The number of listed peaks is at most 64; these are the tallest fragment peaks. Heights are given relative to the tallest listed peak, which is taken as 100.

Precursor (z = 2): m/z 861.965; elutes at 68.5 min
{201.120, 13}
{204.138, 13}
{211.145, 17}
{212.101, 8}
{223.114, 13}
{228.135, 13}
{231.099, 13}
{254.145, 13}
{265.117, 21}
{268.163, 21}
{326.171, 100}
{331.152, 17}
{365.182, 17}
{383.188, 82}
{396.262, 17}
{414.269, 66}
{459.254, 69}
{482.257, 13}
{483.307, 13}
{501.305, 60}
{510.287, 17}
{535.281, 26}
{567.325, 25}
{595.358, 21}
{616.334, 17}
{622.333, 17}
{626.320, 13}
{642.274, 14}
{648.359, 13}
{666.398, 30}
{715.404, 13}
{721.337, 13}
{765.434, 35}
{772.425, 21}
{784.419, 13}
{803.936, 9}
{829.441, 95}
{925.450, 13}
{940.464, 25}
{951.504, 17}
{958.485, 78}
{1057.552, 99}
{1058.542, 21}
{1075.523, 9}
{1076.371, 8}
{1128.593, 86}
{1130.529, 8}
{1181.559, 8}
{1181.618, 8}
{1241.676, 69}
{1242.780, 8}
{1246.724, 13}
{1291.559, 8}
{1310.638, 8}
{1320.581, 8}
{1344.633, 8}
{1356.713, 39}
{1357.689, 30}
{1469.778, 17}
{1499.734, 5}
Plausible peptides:
  VGPLDLAVEGGVDSPLGK, probability 99%
Molecular formula: C76H127N19O26; Monoisotopic mass: 1721.9200 Da; Bonds covered: 13 of 17; Stretches of unproven order: V1-P3, P15-L16, G17-K18
Ion assignments:
* 204.138 = y2
* 211.145 = PL internal
* 326.171 = PLD internal
* 396.262 = y4-H2O
* 414.269 = y4
* 482.257 = b5
* 501.305 = y5
* 616.334 = y6
* 648.359 = b7-H2O
* 715.404 = y7
* 772.425 = y8
* 829.441 = y9
* 940.464 = y10-H2O
* 951.504 = b10
* 958.485 = y10
* 1057.552 = y11
* 1128.593 = y12
* 1241.676 = y13
* 1356.713 = y14
* 1469.778 = y15

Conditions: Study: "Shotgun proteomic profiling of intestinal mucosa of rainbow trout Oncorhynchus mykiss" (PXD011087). Material from Oncorhynchus mykiss was analysed. Recorded for this sample: material: posterior intestinal mucosa; treatment: Yersinia ruckeri biotype 2 (A7959-11) bath exposure; time: 3 days post exposure; extract: FASP tryptic digest. Proteins were cut into peptides with trypsin. Spectrometer: TripleTOF 5600.